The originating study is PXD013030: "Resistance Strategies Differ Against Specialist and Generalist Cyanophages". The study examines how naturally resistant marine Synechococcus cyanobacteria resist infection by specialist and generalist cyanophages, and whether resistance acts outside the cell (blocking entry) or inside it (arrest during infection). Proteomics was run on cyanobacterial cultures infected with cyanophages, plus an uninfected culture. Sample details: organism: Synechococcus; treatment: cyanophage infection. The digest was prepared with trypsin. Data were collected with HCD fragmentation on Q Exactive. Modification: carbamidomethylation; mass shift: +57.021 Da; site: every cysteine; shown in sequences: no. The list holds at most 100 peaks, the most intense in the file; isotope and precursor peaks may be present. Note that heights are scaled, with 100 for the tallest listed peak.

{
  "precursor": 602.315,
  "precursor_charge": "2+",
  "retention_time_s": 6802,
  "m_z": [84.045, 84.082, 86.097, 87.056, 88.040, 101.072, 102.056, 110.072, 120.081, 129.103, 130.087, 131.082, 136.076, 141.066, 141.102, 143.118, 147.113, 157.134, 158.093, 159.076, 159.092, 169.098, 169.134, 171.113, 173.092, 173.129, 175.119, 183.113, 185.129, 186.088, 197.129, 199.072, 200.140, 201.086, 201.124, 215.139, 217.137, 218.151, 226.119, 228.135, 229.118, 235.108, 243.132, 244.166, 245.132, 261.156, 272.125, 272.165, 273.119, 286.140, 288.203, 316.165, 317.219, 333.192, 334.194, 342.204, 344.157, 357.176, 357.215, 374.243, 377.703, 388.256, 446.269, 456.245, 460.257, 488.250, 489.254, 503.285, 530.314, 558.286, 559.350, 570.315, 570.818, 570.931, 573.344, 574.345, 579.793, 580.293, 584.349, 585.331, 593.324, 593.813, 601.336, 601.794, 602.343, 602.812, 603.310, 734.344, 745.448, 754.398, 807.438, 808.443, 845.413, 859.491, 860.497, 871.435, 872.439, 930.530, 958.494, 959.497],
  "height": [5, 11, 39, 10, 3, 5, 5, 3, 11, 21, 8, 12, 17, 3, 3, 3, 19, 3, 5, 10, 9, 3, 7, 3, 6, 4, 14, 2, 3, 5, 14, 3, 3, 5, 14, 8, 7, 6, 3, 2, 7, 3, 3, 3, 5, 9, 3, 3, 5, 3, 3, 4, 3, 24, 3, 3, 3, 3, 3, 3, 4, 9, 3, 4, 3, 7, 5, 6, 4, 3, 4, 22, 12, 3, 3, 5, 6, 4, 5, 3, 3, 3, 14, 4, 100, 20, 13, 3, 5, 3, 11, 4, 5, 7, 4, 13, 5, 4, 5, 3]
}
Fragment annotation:
y1 147.11
y2 333.19
b4 530.31
b7 871.44
y1-H2O 129.10
y1-NH3 130.09
y2-NH3 316.17
b7-CH4SO 807.44
prec-CH4SO 2+ 570.32
imm(E-H2O) 84.05
imm(K-NH3) 84.08
imm(L/I) 86.10
imm(D) 88.04
imm(E) 102.06
imm(W) 159.09
y2 isotope 334.19
prec-CH4SO 2+ isotope 570.82
b7-CH4SO isotope 808.44
b7 isotope 872.44
Candidates, best first:
- RLLM[Oxidation]PEDWK: fairly high, 90%
PTMs: oxidation on M4
Cleavages seen: 3 of 8
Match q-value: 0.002